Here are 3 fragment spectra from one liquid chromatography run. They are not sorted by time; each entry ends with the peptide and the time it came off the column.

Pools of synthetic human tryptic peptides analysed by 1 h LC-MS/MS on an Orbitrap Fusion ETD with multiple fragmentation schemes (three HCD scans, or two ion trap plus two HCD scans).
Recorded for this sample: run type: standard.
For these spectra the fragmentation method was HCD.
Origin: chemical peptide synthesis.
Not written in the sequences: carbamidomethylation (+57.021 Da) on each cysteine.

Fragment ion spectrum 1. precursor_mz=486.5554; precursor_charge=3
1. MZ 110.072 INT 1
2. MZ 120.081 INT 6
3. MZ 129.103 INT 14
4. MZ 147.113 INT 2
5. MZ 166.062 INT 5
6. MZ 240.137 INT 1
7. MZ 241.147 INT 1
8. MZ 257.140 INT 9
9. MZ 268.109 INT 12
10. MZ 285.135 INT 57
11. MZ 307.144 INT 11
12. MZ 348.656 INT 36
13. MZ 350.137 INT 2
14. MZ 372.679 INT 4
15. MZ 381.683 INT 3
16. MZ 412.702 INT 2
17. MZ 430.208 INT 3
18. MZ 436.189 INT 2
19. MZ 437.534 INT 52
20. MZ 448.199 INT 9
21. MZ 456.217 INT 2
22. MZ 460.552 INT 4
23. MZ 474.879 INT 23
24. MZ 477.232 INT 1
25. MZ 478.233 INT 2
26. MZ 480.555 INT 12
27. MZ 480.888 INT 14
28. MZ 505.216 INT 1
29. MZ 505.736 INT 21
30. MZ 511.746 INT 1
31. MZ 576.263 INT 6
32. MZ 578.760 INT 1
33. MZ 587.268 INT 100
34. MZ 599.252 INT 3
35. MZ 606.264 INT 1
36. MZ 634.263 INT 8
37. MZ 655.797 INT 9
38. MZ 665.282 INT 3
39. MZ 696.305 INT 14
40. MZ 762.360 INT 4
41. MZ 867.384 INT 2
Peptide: FHYGEKPYECK [99%]
Assignments:
y1 147.113
y2 307.144
y3 436.189
y4 599.252
y5 696.305
y5^2 348.656
y6^2 412.702
y8^2 505.736
y9^2 587.268
y10^2 655.797
y10^3 437.534
b2 285.135
b3 448.199
b4 505.216
b5 634.263
b6 762.360
b6^2 381.683
b7^2 430.208
b8^2 511.746
b9^2 576.263
y1-H2O 129.103
b6-H2O^2 372.679
a2 257.140
a5 606.264
prec-H2O^3 480.555
int. YGE 350.137
int. YGEK 478.233
imm. H 110.072
imm. F 120.081
prec-H2O^3 M+1 480.888
RT (min): 18.4

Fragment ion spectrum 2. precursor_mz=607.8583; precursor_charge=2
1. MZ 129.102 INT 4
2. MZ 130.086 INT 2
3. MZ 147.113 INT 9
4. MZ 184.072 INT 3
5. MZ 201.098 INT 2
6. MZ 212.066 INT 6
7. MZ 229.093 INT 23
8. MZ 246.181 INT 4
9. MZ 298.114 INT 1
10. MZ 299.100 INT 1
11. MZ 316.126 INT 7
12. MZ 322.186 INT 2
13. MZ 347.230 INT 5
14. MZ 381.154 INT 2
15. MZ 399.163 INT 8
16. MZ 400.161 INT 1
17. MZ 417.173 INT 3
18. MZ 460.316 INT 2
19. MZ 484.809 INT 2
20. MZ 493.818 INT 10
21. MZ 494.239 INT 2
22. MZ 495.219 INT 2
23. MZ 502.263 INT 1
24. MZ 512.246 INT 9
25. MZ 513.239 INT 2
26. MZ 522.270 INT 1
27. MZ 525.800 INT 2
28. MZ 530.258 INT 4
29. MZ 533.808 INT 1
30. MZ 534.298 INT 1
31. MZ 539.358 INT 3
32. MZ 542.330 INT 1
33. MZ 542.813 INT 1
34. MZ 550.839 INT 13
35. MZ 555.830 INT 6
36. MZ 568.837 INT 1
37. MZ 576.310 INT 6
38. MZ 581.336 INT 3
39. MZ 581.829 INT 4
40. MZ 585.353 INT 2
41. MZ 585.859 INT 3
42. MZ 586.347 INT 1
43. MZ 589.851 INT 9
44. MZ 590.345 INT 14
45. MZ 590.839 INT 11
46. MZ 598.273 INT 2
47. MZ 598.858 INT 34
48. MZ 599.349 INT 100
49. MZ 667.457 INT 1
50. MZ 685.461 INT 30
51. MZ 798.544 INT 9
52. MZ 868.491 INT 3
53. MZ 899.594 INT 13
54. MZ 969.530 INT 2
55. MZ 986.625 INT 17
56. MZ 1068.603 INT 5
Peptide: NNSTLPKITVK [99%]
Assignments:
y1 147.113
y2 246.181
y3 347.230
y4 460.316
y6 685.461
y7 798.544
y8 899.594
y9 986.625
y9^2 493.818
y10^2 550.839
b2 229.093
b3 316.126
b4 417.173
b5 530.258
b8 868.491
b9 969.530
b10 1068.603
y1-H2O 129.102
y1-NH3 130.086
y6-H2O 667.457
y9-H2O^2 484.809
y10-NH3^2 542.330
b2-NH3 212.066
b3-H2O 298.114
b3-NH3 299.100
b4-H2O 399.163
b5-H2O 512.246
b10-H2O^2 525.800
a2 201.098
a5 502.263
prec-H2O^2 598.858
prec-NH3^2 599.349
int. PKITV 539.358
RT (min): 27.5

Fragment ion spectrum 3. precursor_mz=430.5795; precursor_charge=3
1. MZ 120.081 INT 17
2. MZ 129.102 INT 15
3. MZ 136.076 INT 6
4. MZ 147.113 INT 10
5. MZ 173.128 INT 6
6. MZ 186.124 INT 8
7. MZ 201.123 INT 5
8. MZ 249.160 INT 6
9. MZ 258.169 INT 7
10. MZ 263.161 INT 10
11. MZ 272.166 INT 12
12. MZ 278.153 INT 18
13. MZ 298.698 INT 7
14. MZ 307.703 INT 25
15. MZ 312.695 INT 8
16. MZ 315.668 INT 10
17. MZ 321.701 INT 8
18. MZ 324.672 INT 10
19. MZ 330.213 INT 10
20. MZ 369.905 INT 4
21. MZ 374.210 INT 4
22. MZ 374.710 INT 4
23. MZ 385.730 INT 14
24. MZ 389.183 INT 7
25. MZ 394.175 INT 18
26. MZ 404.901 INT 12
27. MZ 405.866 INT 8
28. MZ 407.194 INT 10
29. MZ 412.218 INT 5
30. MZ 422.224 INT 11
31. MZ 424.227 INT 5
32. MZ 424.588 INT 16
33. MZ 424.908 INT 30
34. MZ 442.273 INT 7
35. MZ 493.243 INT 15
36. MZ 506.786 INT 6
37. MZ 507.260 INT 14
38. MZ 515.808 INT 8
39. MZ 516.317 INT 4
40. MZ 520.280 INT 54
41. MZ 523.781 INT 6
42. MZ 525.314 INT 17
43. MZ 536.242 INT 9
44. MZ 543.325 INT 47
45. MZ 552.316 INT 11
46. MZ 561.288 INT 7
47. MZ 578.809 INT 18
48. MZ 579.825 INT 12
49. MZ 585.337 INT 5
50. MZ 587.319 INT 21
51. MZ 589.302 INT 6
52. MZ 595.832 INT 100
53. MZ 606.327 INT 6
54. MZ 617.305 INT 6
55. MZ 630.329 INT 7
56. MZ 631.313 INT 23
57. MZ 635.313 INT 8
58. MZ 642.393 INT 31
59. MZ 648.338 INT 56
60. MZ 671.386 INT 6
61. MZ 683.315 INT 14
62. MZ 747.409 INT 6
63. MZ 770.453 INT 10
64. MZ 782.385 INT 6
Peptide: VSRVTVQLEMK [99%]
Assignments:
y1 147.113
y2 278.153
y3 407.194
y4 520.280
y5 648.338
y5^2 324.672
y6 747.409
y6^2 374.210
y9^2 552.316
y10^2 595.832
b4 442.273
b5 543.325
b5^2 272.166
b6 642.393
b6^2 321.701
b7 770.453
b7^2 385.730
y1-H2O 129.102
y3-H2O 389.183
y5-H2O 630.329
y5-NH3 631.313
y5-H2O^2 315.668
y10-NH3^2 587.319
b5-H2O 525.314
b5-H2O^2 263.161
b6-H2O^2 312.695
prec-NH3^3 424.908
int. VT-CO 173.128
int. VT 201.123
RT (min): 29.6